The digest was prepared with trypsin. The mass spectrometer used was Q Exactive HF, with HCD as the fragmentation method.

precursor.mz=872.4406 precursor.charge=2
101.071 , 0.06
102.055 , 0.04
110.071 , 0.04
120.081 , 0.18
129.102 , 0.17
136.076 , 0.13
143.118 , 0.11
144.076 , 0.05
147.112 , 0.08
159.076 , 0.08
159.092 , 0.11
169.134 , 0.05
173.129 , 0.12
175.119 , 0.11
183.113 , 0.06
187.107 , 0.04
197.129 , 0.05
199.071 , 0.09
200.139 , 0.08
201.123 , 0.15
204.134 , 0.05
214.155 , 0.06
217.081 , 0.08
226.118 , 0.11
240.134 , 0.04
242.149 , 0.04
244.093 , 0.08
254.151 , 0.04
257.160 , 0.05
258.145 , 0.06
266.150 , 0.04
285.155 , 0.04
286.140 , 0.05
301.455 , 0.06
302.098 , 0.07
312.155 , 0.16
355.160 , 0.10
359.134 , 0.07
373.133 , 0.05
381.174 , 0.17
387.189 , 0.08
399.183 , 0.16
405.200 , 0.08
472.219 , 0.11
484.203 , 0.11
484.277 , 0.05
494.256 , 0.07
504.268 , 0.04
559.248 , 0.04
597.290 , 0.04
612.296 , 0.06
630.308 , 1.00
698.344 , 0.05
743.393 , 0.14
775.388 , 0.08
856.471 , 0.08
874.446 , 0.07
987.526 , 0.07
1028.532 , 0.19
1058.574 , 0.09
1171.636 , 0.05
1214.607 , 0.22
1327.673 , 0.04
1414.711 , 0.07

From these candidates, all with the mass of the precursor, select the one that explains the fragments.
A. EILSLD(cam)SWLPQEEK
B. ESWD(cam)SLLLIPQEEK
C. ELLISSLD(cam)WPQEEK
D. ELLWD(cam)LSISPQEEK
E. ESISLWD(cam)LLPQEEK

Candidate E.

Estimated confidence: 0.90
Fragment ions: 630.308: y5, 1214.607: y9, 1028.532: y8, 129.102: y1-H2O, 399.183: b4-H2O, 312.155: b3-H2O, 201.123: int. SI, 743.393: y6, 173.129: int. SI-CO, 226.118: int. PQ, 484.203: int. PQEE, 159.092: imm W, 472.219: int. LWD(cam), 355.160: int. PQE, 199.071: b2-H2O, 405.200: y3, 217.081: b2, 856.471: y7, 147.112: y1, 387.189: y3-H2O, 1414.711: y11, 359.134: int. WD(cam), 258.145: y2-H2O, 612.296: y5-H2O, 101.071: imm Q, 183.113: int. SI-H2O, 698.344: b6-H2O, 286.140: int. D(cam)L, 559.248: int. SLWD(cam), 1327.673: y10, 102.055: a1